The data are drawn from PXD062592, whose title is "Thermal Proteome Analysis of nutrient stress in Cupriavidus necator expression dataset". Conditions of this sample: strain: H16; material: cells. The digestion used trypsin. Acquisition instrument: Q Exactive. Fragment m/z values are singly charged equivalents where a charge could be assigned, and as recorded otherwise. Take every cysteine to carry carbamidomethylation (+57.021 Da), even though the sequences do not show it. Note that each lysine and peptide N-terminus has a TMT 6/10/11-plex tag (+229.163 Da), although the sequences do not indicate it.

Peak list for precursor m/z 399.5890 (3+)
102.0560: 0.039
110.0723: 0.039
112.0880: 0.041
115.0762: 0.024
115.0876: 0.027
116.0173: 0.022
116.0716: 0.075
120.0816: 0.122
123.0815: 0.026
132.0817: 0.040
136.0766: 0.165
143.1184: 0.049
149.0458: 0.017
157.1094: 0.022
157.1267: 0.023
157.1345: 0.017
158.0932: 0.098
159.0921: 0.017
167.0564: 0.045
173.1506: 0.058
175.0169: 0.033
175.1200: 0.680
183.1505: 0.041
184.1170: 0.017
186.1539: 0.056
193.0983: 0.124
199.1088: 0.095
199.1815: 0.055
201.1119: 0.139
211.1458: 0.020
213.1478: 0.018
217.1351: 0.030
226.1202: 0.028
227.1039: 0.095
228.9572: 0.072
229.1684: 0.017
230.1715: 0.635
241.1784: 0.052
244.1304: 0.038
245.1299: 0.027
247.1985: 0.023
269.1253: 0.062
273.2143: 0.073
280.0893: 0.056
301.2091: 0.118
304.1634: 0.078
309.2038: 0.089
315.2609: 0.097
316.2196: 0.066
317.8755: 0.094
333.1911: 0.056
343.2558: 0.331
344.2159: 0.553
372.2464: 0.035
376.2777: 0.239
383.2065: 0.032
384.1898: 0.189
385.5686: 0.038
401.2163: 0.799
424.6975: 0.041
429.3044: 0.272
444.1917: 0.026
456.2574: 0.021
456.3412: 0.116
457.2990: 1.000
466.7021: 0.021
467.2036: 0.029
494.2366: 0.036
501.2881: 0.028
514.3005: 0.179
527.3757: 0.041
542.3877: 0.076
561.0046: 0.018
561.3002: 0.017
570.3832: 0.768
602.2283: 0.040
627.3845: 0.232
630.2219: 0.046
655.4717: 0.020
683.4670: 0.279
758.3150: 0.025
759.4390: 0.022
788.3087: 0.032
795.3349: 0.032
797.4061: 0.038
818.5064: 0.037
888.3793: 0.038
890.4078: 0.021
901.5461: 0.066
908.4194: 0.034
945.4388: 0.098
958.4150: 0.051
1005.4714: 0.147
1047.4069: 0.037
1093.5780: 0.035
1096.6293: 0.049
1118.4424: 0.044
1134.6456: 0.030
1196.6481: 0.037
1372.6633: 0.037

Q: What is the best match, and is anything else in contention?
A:
- NLLLIPER: near certain, 99%

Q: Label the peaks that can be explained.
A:
* 102.06 = Imm-E
* 112.09 = Imm-R-NH3
* 157.11 = y1-H2O
* 158.09 = y1-NH3
* 175.12 = y1
* 183.15 = int. IP-CO
* 199.11 = int. PE-CO
* 201.11 = y3^2+
* 211.15 = int. IP
* 227.10 = int. PE
* 230.17 = intact tag
* 304.16 = y2
* 316.22 = a1
* 344.22 = b1
* 383.21 = y3-H2O
* 384.19 = y3-NH3
* 401.22 = y3
* 429.30 = a2
* 457.30 = b2
* 514.30 = y4
* 542.39 = a3
* 570.38 = b3
* 627.38 = y5
* 655.47 = a4
* 683.47 = b4

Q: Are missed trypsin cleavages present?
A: It has none.

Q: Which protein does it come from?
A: Gamma-glutamate-cysteine ligase (gshA, Q0KEU8), residues 95 to 102.